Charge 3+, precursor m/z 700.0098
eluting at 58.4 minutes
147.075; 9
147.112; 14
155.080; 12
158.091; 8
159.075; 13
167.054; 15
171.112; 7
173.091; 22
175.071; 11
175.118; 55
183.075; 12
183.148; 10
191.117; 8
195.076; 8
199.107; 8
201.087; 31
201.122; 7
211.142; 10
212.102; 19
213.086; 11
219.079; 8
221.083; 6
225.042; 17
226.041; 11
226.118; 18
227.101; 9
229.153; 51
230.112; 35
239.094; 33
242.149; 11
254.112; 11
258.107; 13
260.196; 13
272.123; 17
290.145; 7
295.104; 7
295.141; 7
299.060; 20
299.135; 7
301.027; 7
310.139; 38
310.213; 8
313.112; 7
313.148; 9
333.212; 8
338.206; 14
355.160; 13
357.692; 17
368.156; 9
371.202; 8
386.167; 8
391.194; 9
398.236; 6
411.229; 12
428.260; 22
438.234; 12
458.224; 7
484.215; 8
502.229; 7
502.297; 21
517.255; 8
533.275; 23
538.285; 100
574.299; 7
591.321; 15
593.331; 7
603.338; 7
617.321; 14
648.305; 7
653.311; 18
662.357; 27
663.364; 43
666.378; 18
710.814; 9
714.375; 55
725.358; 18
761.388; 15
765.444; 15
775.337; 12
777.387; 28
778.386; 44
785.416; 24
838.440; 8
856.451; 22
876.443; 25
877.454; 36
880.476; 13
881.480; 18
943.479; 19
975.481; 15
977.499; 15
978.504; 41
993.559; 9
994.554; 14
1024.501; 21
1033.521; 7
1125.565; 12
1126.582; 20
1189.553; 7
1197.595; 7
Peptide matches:
  KQNPEQIADMSAAPDVLDR (near certain, 99%)
Modifications: none | Precursor error: -4.0 ppm | Bond coverage: 13 of 18 | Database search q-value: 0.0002 | Neutral mass: 2097.008 Da | Order not shown by the fragments: K1-N3, P4-Q6, V16-L17
Matched peaks: [(158.091, "y1-NH3"), (175.118, "y1"), (226.118, "b4-NH3++"), (290.145, "y2"), (357.692, "y6++"), (371.202, "b3"), (502.297, "y4"), (617.321, "y5"), (648.305, "b12-H2O++"), (714.375, "y6"), (725.358, "b6"), (785.416, "y7"), (838.440, "b7"), (856.451, "y8"), (943.479, "y9"), (1024.501, "b9"), (1189.553, "y11")]

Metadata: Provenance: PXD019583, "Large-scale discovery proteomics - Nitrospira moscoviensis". Sample organism: Nitrospira moscoviensis. Recorded for this sample: run type: fraction series; strain: M-1; genome: NZ_CP011801.1; material: cells; medium: NOB mineral salts medium with nitrite; setting: membrane bioreactor, steady state; extract: soluble protein fraction, high pH reversed-phase fractionated; fraction: high pH fraction 3. Digestion protease: trypsin. Spectra were acquired on Q Exactive.